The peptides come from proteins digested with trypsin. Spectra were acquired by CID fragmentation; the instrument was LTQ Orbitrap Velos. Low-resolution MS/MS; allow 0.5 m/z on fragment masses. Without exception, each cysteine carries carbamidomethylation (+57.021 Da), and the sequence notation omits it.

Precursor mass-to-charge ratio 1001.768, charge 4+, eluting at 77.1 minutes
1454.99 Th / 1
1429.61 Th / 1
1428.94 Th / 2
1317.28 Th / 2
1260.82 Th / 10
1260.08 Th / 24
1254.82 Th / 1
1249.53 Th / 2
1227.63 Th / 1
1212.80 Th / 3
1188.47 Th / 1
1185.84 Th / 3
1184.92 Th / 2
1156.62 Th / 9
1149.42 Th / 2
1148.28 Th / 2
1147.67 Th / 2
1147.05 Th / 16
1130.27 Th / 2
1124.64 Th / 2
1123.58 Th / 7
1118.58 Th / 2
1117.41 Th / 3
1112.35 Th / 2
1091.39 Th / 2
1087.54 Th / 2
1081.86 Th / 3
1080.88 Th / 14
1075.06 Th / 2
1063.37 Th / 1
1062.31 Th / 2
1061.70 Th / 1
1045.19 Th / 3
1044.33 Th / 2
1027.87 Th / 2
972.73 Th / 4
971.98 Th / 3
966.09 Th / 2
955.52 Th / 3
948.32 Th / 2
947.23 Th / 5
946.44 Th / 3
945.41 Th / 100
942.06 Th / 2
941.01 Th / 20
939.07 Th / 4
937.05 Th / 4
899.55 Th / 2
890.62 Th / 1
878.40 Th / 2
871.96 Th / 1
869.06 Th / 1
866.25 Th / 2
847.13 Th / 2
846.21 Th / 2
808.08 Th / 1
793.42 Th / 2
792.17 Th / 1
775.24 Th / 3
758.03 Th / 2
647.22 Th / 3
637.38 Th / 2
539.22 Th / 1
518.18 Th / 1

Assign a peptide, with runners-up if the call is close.
1. LLPEIAQGTLITSNEIEGLTLHAGHFTSLTAQEQTNR [99%]

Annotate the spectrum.
| m/z | ion |
|---|---|
| 1260.08 | y35^3+ |
| 1147.05 | y32^3+ or y21-18^2+ |
| 1080.88 | y30^3+ |
| 775.24 | y6 |
| 647.22 | y5 |
| 1212.80 | y22^2+ |
| 899.55 | y16^2+ |
| 846.21 | y7 |